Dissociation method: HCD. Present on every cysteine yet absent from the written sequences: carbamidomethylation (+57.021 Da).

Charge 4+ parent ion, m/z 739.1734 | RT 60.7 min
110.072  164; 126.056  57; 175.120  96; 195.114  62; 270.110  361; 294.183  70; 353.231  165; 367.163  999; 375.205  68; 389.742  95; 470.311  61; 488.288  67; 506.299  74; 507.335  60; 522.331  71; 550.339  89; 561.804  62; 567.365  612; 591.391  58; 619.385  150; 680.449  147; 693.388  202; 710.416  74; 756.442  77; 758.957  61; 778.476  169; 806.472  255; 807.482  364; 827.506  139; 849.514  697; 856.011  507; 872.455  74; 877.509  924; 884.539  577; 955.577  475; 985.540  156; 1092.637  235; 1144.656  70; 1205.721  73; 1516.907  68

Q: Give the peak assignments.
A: 175.120 -> y1 +R | 470.311 -> y4 +PVV | 567.365 -> y5 +P | 680.449 -> y6 +L | 884.539 -> y8 +GF | 955.577 -> y9 +A | 1092.637 -> y10 +H | 1205.721 -> y11 +L | 1516.907 -> y14 +PTL | 758.957 -> y14(2+) | 807.482 -> y15(2+) +P | 856.011 -> y16(2+) +P | 353.231 -> b3 +PVR | 693.388 -> b6 +PWG | 806.472 -> b7 +L | 877.509 -> b8 +A | 550.339 -> y5-NH3 | 778.476 -> a7 | 849.514 -> a8 | 195.114 -> internal-PP | 270.110 -> internal-PGD | 294.183 -> internal-PPV | 367.163 -> internal-PPGD | 506.299 -> internal-PPPTL | 522.331 -> internal-PPTLL | 619.385 -> internal-PPPTLL | 110.072 -> immonium H

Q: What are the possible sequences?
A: PVRPWGLAPPGDPPPTLLHAGFLPPVVR
P(correct): 99%
Lower-ranked matches: none in contention

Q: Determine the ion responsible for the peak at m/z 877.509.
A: What appears at m/z 877.509 is b8, namely the first 8 residues (PVRPWGLA), charge 1+.

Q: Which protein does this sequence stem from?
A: Neuronal PAS domain-containing protein 1 (NPAS1, Q99742), residues 507 to 534.